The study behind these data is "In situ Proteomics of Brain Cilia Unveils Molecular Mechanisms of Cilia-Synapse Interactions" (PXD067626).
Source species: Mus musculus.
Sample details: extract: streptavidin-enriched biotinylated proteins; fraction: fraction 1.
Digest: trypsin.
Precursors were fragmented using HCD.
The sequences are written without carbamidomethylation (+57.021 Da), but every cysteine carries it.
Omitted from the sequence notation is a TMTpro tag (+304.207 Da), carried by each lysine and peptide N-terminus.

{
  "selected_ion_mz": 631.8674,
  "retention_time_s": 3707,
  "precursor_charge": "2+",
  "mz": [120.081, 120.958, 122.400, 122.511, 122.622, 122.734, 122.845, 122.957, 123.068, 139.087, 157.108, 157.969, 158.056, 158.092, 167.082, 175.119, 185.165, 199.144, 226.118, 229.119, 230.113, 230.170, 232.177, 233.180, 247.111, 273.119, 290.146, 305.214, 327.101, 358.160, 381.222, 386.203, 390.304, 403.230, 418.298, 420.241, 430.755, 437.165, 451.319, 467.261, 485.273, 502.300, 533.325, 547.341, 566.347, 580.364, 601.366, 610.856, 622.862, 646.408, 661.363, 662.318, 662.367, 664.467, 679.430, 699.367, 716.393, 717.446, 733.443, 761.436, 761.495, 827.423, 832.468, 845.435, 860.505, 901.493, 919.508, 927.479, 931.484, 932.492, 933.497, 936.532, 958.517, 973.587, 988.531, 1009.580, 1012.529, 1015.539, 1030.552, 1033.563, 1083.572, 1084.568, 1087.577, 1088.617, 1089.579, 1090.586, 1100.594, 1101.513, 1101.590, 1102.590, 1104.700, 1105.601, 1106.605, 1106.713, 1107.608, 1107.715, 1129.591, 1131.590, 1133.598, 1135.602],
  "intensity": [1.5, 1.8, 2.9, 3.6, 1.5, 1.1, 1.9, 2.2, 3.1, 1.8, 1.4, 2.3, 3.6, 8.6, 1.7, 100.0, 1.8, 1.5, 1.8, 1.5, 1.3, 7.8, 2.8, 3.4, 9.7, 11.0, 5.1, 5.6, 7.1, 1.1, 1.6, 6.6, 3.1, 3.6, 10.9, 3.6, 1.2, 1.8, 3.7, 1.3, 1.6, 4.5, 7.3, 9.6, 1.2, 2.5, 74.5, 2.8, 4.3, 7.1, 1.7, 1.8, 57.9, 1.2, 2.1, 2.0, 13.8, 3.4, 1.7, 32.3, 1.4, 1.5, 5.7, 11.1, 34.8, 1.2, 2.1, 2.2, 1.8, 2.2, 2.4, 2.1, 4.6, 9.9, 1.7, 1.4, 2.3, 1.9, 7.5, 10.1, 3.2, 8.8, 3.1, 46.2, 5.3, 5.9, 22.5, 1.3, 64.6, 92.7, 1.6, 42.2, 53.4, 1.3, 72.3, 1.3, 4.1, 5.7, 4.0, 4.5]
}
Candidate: LEDVVIDR
Match probability: 0.99
Bonds covered: 7 of 7 | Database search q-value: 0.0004 | Source protein: Tyrosine-protein kinase Mer (Mertk, Q60805) | Residues: 572-579 | Organism: Mus musculus | Neutral mass: 1261.720 Da
What each peak is: {"y1-H2O": 157.108, "y1-NH3": 158.092, "y1": 175.119, "int VV": 199.144, "int ID": 229.119, "y2-NH3": 273.119, "y2": 290.146, "tag ion": 305.214, "y3-NH3": 386.203, "a1": 390.304, "y3": 403.230, "b1": 418.298, "y4-NH3": 485.273, "y4": 502.300, "b2": 547.341, "y5": 601.366, "p-H2O(2+)": 622.862, "b3": 662.367, "y6-NH3": 699.367, "y6": 716.393, "a4": 733.443, "b4": 761.436, "y7-H2O": 827.423, "y7": 845.435, "b5": 860.505, "b6": 973.587, "b7": 1088.617}